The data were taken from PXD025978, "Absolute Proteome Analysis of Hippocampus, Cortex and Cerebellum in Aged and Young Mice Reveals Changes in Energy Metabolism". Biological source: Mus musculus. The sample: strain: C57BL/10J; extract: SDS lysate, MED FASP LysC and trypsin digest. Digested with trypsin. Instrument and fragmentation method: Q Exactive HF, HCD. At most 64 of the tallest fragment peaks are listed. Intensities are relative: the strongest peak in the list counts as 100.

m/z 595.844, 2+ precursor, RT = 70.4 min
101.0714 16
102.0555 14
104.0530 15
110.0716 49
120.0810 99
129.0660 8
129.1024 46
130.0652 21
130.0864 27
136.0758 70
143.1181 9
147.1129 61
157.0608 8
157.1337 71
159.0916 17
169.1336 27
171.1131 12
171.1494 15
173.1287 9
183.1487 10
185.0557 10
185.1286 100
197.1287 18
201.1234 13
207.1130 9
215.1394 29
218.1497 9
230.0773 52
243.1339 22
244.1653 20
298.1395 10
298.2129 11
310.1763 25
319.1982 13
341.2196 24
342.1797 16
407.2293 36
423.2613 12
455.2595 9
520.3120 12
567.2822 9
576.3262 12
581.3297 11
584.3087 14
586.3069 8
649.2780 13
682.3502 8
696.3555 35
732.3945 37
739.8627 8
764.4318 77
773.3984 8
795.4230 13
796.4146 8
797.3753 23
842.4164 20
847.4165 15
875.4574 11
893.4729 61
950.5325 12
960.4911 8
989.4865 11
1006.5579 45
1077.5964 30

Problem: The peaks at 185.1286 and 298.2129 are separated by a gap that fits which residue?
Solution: With a residue mass of 113.0841, leucine or isoleucine (L/I) matches the gap of 113.0843.

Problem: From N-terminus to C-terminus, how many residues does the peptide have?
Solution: Residues: 11.

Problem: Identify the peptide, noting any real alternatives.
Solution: IALEGANVIYK - near certain

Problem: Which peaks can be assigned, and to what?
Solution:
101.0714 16 ?
102.0555 14 Imm-E
104.0530 15 ?
110.0716 49 ?
120.0810 99 ?
129.0660 8 ?
129.1024 46 y1-18
130.0652 21 ?
130.0864 27 y1-17
136.0758 70 Imm-Y
143.1181 9 ?
147.1129 61 y1
157.0608 8 ?
157.1337 71 a2
159.0916 17 ?
169.1336 27 ?
171.1131 12 ?
171.1494 15 ?
173.1287 9 ?
183.1487 10 ?
185.0557 10 ?
185.1286 100 b2
197.1287 18 ?
201.1234 13 ?
207.1130 9 ?
215.1394 29 ?
218.1497 9 ?
230.0773 52 ?
243.1339 22 ?
244.1653 20 ?
298.1395 10 ?
298.2129 11 b3
310.1763 25 y2
319.1982 13 ?
341.2196 24 ?
342.1797 16 GANV internal
407.2293 36 ?
423.2613 12 y3
455.2595 9 ?
520.3120 12 ?
567.2822 9 ?
576.3262 12 ?
581.3297 11 ?
584.3087 14 ?
586.3069 8 ?
649.2780 13 ?
682.3502 8 ?
696.3555 35 ?
732.3945 37 ?
739.8627 8 ?
764.4318 77 y7
773.3984 8 ?
795.4230 13 ?
796.4146 8 ?
797.3753 23 ?
842.4164 20 ?
847.4165 15 ?
875.4574 11 y8-18
893.4729 61 y8
950.5325 12 ?
960.4911 8 ?
989.4865 11 ?
1006.5579 45 y9
1077.5964 30 y10

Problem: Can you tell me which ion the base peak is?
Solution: Peak m/z 185.1286 -> b2: the first 2 residues (IA), charge 1+.

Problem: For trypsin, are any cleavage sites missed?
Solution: The peptide contains none.

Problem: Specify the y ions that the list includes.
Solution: y1, y2, y3, y7, y8, y9 and y10.

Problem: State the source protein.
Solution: TATA box-binding protein-like 1 (Tbpl1, P62340), residues 31 to 41.